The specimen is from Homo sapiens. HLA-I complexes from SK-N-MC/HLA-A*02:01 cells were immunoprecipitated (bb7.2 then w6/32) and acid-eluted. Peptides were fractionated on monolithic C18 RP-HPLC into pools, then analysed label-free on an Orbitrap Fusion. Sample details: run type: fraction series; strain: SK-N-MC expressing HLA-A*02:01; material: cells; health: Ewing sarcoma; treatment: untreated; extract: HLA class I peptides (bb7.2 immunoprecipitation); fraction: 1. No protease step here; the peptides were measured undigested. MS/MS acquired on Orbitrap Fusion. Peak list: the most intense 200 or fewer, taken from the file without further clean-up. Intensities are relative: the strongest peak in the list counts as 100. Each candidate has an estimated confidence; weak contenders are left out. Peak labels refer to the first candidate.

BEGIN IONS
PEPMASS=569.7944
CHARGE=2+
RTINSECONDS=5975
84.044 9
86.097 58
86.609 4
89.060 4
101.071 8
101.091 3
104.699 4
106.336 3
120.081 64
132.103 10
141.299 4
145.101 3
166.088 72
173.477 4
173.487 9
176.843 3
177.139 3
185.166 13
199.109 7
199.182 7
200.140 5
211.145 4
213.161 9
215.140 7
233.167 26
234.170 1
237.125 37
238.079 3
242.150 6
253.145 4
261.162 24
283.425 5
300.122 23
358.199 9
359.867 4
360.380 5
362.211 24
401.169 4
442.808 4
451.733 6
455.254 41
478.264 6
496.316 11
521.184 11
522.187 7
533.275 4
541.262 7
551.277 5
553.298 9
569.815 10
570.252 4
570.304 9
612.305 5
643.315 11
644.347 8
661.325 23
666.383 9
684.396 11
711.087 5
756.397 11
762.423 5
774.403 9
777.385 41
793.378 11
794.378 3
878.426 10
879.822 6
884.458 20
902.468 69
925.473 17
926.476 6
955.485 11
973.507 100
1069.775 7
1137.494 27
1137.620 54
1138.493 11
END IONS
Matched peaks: 973.507 b9, 166.088 y1, 902.468 b8, 120.081 F immonium, 86.097 L/I immonium, 777.385 y7, 237.125 y2, 233.167 a2, 362.211 b3, 261.162 b2, 661.325 b6, 300.122 PSD internal, 884.458 b8-H2O, 756.397 b7-H2O, 643.315 b6-H2O, 878.426 y8, 774.403 b7, 84.044 Q-NH3 immonium, 101.071 Q immonium, 199.109 TP internal, 215.140 LT internal, 242.150 LQ internal, 612.305 PSDLQA internal, 401.169 TPSD internal, 234.170 a2+i
Possible peptides: {"FLTPSDLQAF": "confident"}
Modified residues: none; Explained intensity: 60%; Backbone bonds with an ion: 6 of 9; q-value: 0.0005; Protein: TOX high mobility group box family member 2 (TOX2, Q96NM4); Measured neutral mass: 1137.574 Da